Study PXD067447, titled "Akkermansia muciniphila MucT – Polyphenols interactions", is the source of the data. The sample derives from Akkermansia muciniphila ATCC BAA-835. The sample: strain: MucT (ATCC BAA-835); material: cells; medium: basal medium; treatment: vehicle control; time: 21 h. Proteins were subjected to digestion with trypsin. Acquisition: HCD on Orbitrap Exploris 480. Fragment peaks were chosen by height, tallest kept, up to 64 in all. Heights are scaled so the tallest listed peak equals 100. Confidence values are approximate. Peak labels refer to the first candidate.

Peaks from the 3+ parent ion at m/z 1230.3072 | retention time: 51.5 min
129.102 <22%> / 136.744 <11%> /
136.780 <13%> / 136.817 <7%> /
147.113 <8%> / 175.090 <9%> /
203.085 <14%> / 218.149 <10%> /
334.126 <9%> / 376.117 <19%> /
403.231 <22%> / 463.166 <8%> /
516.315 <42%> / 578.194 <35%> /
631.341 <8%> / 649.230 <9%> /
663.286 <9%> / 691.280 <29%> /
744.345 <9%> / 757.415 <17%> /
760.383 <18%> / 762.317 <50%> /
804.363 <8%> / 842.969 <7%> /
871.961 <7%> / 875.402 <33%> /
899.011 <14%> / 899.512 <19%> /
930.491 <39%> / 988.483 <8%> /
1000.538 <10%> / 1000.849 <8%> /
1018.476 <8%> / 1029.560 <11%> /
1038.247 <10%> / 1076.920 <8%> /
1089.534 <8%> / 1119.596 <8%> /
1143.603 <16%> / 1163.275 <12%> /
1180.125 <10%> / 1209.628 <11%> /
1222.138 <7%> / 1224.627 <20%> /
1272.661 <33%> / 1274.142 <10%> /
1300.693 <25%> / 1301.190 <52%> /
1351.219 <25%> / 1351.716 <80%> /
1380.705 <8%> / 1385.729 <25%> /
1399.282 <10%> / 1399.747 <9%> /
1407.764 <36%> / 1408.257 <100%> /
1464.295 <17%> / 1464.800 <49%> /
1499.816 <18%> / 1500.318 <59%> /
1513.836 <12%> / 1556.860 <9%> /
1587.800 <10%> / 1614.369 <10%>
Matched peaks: 147.113 = y1 +K, 218.149 = y2 +A, 403.231 = y4 +GQ, 516.315 = y5 +L, 631.341 = y6 +D, 760.383 = y7 +E, 930.491 = y9 +GI, 1029.560 = y10 +V, 1143.603 = y11 +N, 1385.729 = y13 +LE, 1513.836 = y14 +K, 757.415 = y14^2, 899.011 = y17^2 +LGI, 1300.693 = y25^2, 1351.219 = y26^2 +T, 1407.764 = y27^2 +L, 1464.295 = y28^2 +I, 1499.816 = y29^2 +A, 203.085 = b2 +AM, 334.126 = b3 +M, 463.166 = b4 +E, 578.194 = b5 +D, 691.280 = b6 +I, 762.317 = b7 +A, 875.402 = b8 +I, 988.483 = b9 +L, 1089.534 = b10 +T, 129.102 = y1-H2O, 1119.596 = y21-NH3^2, 175.090 = a2, 663.286 = a6, 1224.627 = parent-NH3^3, 376.117 = MED internal, 899.512 = y17^2+i, 1301.190 = y25^2+i, 1408.257 = y27^2+i, 1464.800 = y28^2+i, 1500.318 = y29^2+i
Suggested sequence: AMMEDIAILTGGKCITEDLGIKLENVGIEDLGQAK, probability 99%
PTMs: none
Formula: C158H270N40O54S3
Precursor mass error: +6.1 ppm
Matched intensity: 73%
Bonds covered: 21 of 34
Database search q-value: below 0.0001
Protein match: Chaperonin GroEL (groEL, B2UKV8)
Protein positions: 286-320
Organism: Akkermansia muciniphila
Residues whose order the peaks leave open: A1-M2, G11-D18, L19-I21, L23-E24, G27-I28, G32-Q33